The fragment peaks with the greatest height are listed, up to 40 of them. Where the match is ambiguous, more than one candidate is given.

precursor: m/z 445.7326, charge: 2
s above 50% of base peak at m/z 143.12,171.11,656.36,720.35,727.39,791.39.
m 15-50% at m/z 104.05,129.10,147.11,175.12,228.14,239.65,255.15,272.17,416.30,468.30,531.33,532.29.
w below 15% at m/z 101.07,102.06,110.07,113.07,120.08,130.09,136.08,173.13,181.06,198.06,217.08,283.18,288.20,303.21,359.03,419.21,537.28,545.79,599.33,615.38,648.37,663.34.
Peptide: VAGMLM(ox)PR
ID confidence: 99%
Competing matches: none in contention
Elemental formula: C37H67N11O10S2
Monoisotopic mass: 889.4514 Da
Error: -0.8 ppm
From protein: Plectin (PLEC, Q15149)
Location: 2-9
Taxon: Homo sapiens
Measured neutral mass: 889.451 Da
Residues the ladder does not order: none
Peak assignments: 143.12 is a2; 720.35 is y6; 656.36 is y6-CH4SO; 171.11 is b2; 791.39 is y7; 727.39 is y7-CH4SO; 532.29 is y4; 228.14 is b3; 175.12 is y1; 272.17 is y2; 104.05 is immonium M; 468.30 is y4-CH4SO; 255.15 is y2-NH3; 419.21 is y3; 663.34 is y5; 599.33 is y5-CH4SO

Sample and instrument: Taxon: Homo sapiens. Experimental condition: material: cells; extract: HLA class I bound peptides (immunoprecipitation); fraction: SCX fraction 2. Note that fragmentation was by HCD.